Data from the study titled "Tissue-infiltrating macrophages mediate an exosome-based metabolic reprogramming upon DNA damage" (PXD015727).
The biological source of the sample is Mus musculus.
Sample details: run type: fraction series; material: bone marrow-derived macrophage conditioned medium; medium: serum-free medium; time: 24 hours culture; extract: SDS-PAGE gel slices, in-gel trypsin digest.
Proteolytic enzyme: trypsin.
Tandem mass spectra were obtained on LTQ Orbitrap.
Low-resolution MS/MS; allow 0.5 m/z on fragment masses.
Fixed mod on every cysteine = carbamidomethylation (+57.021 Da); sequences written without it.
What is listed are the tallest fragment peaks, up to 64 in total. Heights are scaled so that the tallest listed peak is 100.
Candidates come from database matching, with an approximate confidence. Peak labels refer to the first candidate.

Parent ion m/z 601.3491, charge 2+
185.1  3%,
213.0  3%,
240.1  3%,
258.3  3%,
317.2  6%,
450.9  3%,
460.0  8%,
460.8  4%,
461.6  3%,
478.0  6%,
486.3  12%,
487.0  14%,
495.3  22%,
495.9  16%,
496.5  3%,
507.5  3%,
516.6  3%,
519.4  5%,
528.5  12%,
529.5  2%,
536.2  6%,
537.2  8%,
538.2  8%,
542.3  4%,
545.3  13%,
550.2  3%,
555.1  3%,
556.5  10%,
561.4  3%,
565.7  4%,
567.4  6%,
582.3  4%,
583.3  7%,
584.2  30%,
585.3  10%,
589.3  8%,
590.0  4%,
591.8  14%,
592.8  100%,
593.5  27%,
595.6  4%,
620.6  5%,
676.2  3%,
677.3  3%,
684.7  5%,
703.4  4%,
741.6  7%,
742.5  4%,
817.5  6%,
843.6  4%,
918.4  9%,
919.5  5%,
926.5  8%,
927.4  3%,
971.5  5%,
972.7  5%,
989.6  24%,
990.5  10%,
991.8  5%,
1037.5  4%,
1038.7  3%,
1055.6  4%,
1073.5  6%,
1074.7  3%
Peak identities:
185.1,a2
258.3,y2-H2O
486.3,y9-H2O²⁺
495.3,y9²⁺
528.5,b10²⁺
545.3,y10²⁺
589.3,y5
592.8,precursor-H2O²⁺
703.4,y6
741.6,b7
742.5,b7 M+1
817.5,y7
918.4,y8
919.5,y8 M+1
926.5,b9
927.4,b9 M+1
971.5,y9-H2O
989.6,y9
990.5,y9 M+1
1055.6,b10
Sequences that fit:
1) IVATNNKGKEK: near certain, 99%
PTMs: none
Elemental formula: C51H92N16O17
Precursor error: +0.8 ppm
Matched intensity: 48%
Backbone bonds with an ion: 9 of 10
Protein's organism: Mus musculus
Neutral mass: 1200.684 Da
Order not fixed by the main ion series: G8-K9